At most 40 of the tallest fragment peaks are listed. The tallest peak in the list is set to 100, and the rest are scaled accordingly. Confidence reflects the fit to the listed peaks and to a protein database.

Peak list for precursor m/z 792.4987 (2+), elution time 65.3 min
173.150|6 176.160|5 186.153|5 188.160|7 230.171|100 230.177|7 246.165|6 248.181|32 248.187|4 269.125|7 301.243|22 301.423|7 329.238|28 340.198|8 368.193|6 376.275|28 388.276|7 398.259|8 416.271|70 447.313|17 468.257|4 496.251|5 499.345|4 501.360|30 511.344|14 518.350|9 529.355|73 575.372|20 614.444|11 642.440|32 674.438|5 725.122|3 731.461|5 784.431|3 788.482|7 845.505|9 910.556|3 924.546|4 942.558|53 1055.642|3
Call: [TMT6plex]-VSLLPGGGVGAAK[TMT6plex] (near certain)
Calculated mass: 1582.9812 Da | Precursor error: +1.0 ppm | Matched intensity: 84% | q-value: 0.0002 | Protein: Rho guanine nucleotide exchange factor 11 (Arhgef11, Q68FM7) | Position in protein: 1352-1364 | Species: Mus musculus | Measured neutral mass: 1582.983 Da
Peak labels: whole tag = 230.171, int PGGG = 269.125, a1 = 301.243, b1 = 329.238, int PGGGV = 368.193, y1 = 376.275, a2 = 388.276, b2-H2O = 398.259, b2 = 416.271, y2 = 447.313, a3 = 501.360, b3-H2O = 511.344, y3 = 518.350, b3 = 529.355, y4 = 575.372, a4 = 614.444, b4 = 642.440, y5 = 674.438, y6 = 731.461, y7 = 788.482, y8 = 845.505, b8 = 910.556, y9 = 942.558, y10 = 1055.642

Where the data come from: Sampled organism(s): Mus musculus. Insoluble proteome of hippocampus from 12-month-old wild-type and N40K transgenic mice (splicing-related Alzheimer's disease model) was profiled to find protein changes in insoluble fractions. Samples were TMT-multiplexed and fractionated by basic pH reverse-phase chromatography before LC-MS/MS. The sample: run type: fraction series; material: hippocampus; time: 12 months of age; extract: RIPA-insoluble fraction (8 M urea, 2% SDS); tmt mix: wild type and N40K transgenic; fraction: 33. Enzyme used for proteolysis: trypsin. Instrument: Q Exactive HF; fragmentation: HCD.